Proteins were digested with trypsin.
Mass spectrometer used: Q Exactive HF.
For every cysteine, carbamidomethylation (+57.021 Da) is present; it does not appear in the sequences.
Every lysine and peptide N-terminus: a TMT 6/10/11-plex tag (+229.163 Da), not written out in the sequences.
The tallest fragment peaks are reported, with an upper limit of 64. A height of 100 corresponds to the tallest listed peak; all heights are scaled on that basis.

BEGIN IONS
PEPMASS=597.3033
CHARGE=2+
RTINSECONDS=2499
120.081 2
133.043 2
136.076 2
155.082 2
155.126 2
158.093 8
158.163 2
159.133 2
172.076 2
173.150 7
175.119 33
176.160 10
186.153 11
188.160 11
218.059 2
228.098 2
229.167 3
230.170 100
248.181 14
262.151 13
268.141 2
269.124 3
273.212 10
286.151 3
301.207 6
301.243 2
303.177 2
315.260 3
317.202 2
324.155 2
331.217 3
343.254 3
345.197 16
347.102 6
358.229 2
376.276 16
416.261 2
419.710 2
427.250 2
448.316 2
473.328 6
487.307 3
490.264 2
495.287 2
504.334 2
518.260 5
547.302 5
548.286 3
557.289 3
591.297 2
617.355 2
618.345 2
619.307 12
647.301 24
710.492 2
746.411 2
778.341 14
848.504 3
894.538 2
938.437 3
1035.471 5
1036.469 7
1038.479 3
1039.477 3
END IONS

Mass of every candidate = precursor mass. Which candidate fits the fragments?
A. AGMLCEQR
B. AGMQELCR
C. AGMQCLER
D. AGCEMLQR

Selected: D, AGCEMLQR. Counting the matched b and y ions gives 4 for A, 3 for B, 3 for C and 9 for D.

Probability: 95%
Annotated peaks: 133.043 C(cam) immonium; 158.093 y1-NH3+; 175.119 y1+; 230.170 tag ion; 273.212 a1+; 286.151 y2-NH3+; 301.207 b1+; 303.177 y2+; 347.102 int(GCE); 358.229 b2+; 416.261 y3+; 490.264 a3+; 518.260 b3+; 547.302 y4+; 619.307 a4+; 647.301 b4+; 778.341 b5+